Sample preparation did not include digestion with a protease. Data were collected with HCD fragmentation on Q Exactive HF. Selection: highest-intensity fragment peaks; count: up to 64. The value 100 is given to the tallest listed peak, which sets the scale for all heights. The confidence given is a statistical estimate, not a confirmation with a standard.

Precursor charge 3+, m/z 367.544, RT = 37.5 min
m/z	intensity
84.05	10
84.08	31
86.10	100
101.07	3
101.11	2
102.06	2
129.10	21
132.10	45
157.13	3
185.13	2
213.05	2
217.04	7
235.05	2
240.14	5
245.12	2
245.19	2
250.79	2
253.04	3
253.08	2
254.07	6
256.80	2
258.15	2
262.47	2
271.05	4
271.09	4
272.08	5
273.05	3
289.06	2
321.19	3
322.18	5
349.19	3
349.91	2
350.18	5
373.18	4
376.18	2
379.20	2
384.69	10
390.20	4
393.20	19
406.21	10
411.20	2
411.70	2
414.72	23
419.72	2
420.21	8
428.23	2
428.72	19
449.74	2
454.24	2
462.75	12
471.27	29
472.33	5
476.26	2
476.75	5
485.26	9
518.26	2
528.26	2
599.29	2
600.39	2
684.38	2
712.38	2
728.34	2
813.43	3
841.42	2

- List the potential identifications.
  KEDQQRALL, probability 0.99

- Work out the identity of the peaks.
  132.10  y1
245.19  y2
472.33  y4
600.39  y5
258.15  b2
373.18  b3
393.20  b6^2
428.72  b7^2
485.26  b8^2
240.14  b2-H2O
384.69  b6-NH3^2
419.72  b7-H2O^2
420.21  b7-NH3^2
476.26  b8-H2O^2
476.75  b8-NH3^2
101.11  a1
157.13  int. AL-CO
185.13  int. AL
528.26  int. DQQR
84.05  Imm-E-H2O
84.08  Imm-K-NH3
86.10  Imm-L/I
101.07  Imm-Q
102.06  Imm-E

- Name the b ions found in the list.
  b2, b3, b6, b7 and b8.